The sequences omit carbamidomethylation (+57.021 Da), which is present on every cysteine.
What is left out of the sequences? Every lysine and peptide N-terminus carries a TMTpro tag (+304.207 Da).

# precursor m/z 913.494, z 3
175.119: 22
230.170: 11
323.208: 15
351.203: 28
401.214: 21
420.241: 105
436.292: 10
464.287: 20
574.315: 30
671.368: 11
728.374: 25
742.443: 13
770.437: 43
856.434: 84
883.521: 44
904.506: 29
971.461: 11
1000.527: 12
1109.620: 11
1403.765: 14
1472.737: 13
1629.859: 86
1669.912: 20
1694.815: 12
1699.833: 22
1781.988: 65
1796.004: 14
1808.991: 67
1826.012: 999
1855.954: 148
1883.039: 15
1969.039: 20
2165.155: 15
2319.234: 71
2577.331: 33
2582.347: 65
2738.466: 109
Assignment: DPGPVIPEPEKDGAPMVPER
Chance of being right: 99%
PTMs: only the fixed ones
Formula: C109[13C]14H198N26[15N]4O37S
Cleavages seen: 12 of 19
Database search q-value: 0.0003
Source protein: Microtubule-associated protein 6 (Map6, Q63560)
Residues the ladder does not order: P2-G3, P7-E8, P9-E10, G13-A14, P15-V17, P18-E19
Identified fragments:
  175.119 y1 +R
  401.214 y3 +PE
  728.374 y6 +PMV
  856.434 y8 +GA
  971.461 y9 +D
  1403.765 y10 +K
  1629.859 y12 +PE
  1855.954 y14 +PE
  1969.039 y15 +I
  2165.155 y17 +PV
  2319.234 y19 +PG
  420.241 b1 +D
  574.315 b3 +PG
  671.368 b4 +P
  770.437 b5 +V
  883.521 b6 +I
  1109.620 b8 +PE
  1883.039 b12
  742.443 a5
  2738.466 parent
  351.203 int PGPV
  464.287 int PGPVI
  1000.527 int PEPEKD

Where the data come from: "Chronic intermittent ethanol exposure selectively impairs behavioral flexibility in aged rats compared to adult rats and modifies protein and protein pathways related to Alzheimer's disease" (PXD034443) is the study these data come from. The analysed material came from Rattus norvegicus. The sample: material: hippocampus; time: young adult (8 weeks old at start); tmt mix: ethanol gavage and water gavage rats; fraction: 15. Cleavage enzyme: trypsin. Mass spectrometer used: Q Exactive HF.